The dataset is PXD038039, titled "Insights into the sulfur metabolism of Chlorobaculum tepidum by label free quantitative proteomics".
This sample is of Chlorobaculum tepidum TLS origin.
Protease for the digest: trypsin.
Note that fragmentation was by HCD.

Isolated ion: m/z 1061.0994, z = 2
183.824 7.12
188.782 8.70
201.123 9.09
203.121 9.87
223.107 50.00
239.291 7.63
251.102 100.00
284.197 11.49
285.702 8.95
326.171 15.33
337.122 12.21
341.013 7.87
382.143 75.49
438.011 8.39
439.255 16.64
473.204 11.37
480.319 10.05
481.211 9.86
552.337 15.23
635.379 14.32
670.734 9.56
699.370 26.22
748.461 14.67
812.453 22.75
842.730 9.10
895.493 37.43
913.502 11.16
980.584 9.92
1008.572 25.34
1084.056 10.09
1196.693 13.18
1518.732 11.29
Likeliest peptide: SYMVPYPDILLTILGLLSL - weak, 60% or none of these - weak, 40%
Peak assignments: 251.102 (b2); 382.143 (b3); 481.211 (b4); 201.123 (y2-H2O); 223.107 (a2); 284.197 (int ILG); 326.171 (int PDI); 439.255 (int PDIL); 473.204 (int PYPD); 552.337 (int PDILL); 699.370 (int PYPDIL)